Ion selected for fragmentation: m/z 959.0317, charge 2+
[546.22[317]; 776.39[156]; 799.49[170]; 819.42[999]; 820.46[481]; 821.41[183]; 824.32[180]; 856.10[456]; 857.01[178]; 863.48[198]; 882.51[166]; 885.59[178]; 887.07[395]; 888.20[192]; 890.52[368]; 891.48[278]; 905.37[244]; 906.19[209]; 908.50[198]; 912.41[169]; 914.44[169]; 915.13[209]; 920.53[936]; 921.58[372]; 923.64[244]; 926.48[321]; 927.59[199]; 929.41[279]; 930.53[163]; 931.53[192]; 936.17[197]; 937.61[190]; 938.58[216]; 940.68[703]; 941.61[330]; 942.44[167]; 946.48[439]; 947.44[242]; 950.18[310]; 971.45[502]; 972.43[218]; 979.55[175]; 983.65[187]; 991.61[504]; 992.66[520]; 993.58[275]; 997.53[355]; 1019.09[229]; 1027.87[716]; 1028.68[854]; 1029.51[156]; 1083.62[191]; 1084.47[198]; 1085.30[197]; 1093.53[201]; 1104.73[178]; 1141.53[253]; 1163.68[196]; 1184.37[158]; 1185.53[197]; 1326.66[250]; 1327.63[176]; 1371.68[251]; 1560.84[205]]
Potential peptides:
* TLILDDAAIAGLEYTLPK 90%
Modifications: none
Mass error: -0.9 ppm
Share of listed intensity explained: 21%
Bonds covered: 5 of 17
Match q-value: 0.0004
Protein match: AsmA family protein YicH (yicH, P31433)
Observed mass: 1916.049 Da
Fragment matches:
m/z 863.48: y7
m/z 920.53: y8
m/z 991.61: y9
m/z 1104.73: y10
m/z 926.48: b9
m/z 997.53: b10
m/z 1560.84: b15
m/z 979.55: b10-H2O
m/z 908.50: b9-H2O or y17 2+
m/z 950.18: p-H2O 2+
m/z 921.58: y8 isotope
m/z 927.59: b9 isotope

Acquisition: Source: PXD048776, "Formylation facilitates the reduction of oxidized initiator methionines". Material from Escherichia coli was analysed. Sample details: method: C18 nanoLC, Orbitrap Fusion Lumos, positive mode, DDA CID. The proteins were cleaved with trypsin. The technique used to fragment the peptides was CID. Low-resolution MS/MS; allow 0.5 m/z on fragment masses.